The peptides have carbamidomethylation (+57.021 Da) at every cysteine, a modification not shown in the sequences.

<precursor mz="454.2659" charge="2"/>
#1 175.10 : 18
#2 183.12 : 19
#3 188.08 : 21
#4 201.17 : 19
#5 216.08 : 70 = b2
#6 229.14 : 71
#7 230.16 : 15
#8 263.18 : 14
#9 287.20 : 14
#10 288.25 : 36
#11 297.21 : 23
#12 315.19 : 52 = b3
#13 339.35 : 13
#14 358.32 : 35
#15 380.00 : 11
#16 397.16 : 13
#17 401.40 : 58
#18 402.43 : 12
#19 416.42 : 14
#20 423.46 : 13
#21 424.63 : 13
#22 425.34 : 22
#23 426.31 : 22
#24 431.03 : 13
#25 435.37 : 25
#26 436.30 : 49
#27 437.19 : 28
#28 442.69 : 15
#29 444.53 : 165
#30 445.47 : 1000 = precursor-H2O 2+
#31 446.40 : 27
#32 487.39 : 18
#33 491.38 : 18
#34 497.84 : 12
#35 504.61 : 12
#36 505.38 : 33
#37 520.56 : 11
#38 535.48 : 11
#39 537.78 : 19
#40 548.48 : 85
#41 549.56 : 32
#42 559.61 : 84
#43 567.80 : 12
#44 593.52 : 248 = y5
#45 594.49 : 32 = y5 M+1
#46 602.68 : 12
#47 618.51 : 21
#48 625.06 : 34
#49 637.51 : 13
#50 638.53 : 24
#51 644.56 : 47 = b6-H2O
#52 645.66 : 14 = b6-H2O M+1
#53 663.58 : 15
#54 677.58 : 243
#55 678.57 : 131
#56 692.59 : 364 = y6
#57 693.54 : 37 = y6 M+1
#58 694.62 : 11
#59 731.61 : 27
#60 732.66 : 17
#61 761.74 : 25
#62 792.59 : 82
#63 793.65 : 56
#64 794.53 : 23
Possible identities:
1. NTVFSLVK: 0.98
Mods: none
Precursor error: -0.2 ppm
Matched intensity: 50%
Bond coverage: 2 of 7
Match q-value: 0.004
Observed mass: 906.517 Da

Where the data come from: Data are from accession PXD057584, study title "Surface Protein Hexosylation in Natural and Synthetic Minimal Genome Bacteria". Species listed for the study: Mycoplasmoides genitalium G37 and Mycoplasma mycoides subsp. capri str. GM12. Experimental condition: strain: JCVI-Syn3A; material: membrane-enriched cell fraction; genotype: synthetic minimal genome; medium: SP4 medium with 3 mg/mL maltose; time: stationary phase; extract: trypsin/Lys-C digest, C18 cleanup. Proteolysis was carried out with trypsin. The instrument used was LTQ Orbitrap Velos Pro. Low-resolution MS/MS; allow 0.5 m/z on fragment masses.